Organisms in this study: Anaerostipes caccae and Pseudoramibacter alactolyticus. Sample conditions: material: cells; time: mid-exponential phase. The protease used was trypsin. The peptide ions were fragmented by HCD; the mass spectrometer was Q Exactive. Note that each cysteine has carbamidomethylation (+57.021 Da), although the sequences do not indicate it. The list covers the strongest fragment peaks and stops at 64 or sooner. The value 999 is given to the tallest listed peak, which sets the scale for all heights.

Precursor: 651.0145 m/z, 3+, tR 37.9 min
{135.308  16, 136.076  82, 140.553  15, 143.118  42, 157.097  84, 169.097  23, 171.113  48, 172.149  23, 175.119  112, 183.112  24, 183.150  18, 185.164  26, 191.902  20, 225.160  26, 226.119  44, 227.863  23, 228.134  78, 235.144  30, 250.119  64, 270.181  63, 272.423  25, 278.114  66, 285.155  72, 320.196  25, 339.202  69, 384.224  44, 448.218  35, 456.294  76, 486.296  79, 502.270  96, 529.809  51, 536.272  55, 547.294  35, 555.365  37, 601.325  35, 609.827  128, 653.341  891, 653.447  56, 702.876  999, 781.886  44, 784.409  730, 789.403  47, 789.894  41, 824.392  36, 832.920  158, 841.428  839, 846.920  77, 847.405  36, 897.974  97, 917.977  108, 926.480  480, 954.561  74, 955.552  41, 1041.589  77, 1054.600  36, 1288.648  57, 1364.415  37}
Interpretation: VGLNYVSCSPYRVPIAR
ID confidence: high, 99%
Chemical formula: C87H139N25O24S
Error: +3.6 ppm
Matched intensity: 85%
Bond coverage: 12 of 16
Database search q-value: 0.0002
Species: Anaerostipes caccae
Neutral mass: 1950.022 Da
Ions assigned: imm Y (136.076), internal GL-28 (143.118), b2 (157.097), internal GL (171.113), y1 (175.119), internal LN (228.134), internal NY-28 (250.119), b3 (270.181), internal NY (278.114), internal GLN (285.155), b4 (384.224), internal GLNY (448.218), y4 (456.294), y8^2+ (486.296), y9^2+ (529.809), b5 (547.294), y5 (555.365), y10^2+ (609.827), y11^2+ (653.341), y12^2+ (702.876), y13^2+ (784.409), y14-17^2+ (832.920), y14^2+ (841.428), y15^2+ (897.974), y16-17^2+ (917.977), y16^2+ (926.480), y8-17 (954.561), y9-17 (1041.589), y11-17 (1288.648)